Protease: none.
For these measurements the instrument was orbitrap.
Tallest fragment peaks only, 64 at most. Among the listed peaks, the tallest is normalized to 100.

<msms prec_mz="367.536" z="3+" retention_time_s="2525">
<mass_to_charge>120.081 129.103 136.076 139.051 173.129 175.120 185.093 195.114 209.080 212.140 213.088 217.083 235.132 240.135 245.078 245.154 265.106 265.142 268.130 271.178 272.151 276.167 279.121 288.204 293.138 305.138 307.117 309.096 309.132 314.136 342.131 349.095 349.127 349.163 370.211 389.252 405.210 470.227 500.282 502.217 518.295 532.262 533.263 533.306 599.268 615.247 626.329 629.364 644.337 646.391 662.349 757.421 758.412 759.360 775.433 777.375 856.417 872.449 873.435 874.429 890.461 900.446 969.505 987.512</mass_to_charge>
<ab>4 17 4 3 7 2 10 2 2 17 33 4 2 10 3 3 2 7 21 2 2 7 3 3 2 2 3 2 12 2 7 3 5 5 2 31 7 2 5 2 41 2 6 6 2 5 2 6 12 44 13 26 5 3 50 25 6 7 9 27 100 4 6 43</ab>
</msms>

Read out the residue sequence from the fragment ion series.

With a charge of 3+, the precursor at m/z 367.536 amounts to 1099.586 Da as a neutral molecule.

y series, read from the C-terminus, beginning at water plus a proton (19.018):
y2 288.204: +269.186 = a gap, perhaps L/I + R
y3 389.252: +101.048 = T
y4 518.295: +129.043 = E
y5 646.391: +128.096 = K
y6 775.433: +129.042 = E
y7 890.461: +115.028 = D
y8 987.512: +97.051 = P
From the final y ion to the full peptide (MH+): 113.08 = L/I

These singly charged ions give only part of the sequence: LPDEKET[gap 269.186]. Read L as L or I.

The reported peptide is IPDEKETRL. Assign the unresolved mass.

269.186: RL, 269.185 by calculation
Its calculated mass is 1099.587 Da, and the precursor gives 1099.586.

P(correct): 99%
Peak assignments: 185.093: internal-PD-CO, 213.088: internal-PD, 217.083: internal-DE-CO, 245.078: internal-DE, 271.178: y2-NH3, 288.204: y2, 342.131: internal-PDE, 389.252: y3, 470.227: internal-PDEK, 500.282: y4-H2O, 502.217: internal-DEKE, 518.295: y4, 599.268: internal-PDEKE, 629.364: y5-NH3, 646.391: y5, 757.421: y6-H2O, 758.412: y6-NH3, 775.433: y6, 872.449: y7-H2O, 873.435: y7-NH3, 890.461: y7, 969.505: b8, 987.512: y8